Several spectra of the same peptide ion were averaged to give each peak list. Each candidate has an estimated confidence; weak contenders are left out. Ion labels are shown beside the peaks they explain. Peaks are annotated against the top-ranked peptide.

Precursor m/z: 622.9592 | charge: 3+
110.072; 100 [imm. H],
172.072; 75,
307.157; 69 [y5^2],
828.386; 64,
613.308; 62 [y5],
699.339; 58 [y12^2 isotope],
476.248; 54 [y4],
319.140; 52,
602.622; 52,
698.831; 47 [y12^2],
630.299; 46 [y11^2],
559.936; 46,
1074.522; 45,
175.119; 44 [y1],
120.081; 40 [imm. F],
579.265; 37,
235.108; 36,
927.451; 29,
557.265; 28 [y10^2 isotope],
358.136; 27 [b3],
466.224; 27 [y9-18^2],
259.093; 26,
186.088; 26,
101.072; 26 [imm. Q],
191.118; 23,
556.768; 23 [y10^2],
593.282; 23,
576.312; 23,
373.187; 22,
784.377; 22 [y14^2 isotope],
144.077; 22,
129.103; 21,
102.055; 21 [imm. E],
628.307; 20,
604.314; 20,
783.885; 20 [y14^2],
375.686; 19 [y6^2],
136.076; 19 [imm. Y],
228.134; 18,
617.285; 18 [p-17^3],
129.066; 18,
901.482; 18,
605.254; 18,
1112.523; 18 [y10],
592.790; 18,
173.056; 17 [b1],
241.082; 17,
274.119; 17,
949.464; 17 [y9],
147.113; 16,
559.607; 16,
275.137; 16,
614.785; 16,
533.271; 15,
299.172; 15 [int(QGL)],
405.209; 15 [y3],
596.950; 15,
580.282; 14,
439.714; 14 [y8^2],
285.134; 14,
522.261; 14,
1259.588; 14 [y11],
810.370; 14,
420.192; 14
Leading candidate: [Carbamyl]-EQGLHFYAAGHHATER 99%
Modifications: carbamylation on the N-terminus | Calculated mass: 1865.8557 Da | Intensity explained: 48% | Bond coverage: 13 of 15

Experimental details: The sample material stems from Escherichia coli. The method of fragmentation was HCD.